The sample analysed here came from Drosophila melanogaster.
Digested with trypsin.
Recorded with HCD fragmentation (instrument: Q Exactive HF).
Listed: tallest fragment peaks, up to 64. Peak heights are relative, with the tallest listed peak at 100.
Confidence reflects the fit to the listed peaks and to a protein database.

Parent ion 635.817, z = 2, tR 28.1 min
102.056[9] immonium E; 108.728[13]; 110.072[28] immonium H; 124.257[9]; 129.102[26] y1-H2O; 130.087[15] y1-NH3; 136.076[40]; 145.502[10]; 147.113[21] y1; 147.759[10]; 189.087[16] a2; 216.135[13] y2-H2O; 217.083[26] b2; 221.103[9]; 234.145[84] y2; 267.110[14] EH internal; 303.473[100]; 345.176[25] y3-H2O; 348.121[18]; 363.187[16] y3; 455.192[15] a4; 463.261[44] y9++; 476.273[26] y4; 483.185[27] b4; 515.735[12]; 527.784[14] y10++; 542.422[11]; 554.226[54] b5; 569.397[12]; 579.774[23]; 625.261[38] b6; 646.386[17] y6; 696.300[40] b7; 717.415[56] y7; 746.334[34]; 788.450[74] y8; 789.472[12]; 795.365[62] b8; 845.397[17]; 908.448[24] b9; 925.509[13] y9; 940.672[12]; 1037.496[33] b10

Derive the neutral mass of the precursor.
Evaluating 2 × (m/z − 1.00728) gives 1269.619 Da.

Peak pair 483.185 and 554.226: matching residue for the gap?
Spacing 71.041 -> alanine (A), residue mass 71.037.

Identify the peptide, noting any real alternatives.
1. SEEHAAAVLESK 99%

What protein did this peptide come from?
LD45254p (anon-WO0118547.398, Q9V9U3), residues 276 to 287; it is shared, with other genes numbering 4.